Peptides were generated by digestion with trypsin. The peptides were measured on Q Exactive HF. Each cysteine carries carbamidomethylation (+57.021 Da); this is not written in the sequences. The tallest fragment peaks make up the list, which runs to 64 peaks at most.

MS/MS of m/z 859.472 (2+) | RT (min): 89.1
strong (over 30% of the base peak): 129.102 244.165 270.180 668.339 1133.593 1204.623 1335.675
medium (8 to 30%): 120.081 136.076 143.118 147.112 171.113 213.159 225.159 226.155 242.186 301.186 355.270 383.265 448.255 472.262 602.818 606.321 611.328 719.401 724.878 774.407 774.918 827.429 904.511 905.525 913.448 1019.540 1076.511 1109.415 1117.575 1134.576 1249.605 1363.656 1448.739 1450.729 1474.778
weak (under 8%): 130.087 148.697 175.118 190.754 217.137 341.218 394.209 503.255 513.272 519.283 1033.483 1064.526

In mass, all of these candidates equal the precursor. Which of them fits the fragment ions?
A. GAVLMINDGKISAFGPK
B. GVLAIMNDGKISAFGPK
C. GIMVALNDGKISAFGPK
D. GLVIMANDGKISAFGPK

D, sequence GLVIMANDGKISAFGPK.

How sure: 0.99
Fragment assignments: 270.180 b3, 1335.675 y13, 244.165 y2, 129.102 y1-H2O, 1204.623 y12, 1133.593 y11, 668.339 y13++, 606.321 y6, 383.265 b4, 904.511 y9, 1448.739 y14, 724.878 y14++, 171.113 b2, 1019.540 y10, 301.186 y3, 719.401 y7, 355.270 a4, 602.818 y12++, 1474.778 b15, 143.118 a2, 448.255 y4, 226.155 y2-H2O, 242.186 a3, 120.081 Imm-F, 147.112 y1, 213.159 internal-LV, 774.407 y15++, 519.283 y5, 130.087 y1-NH3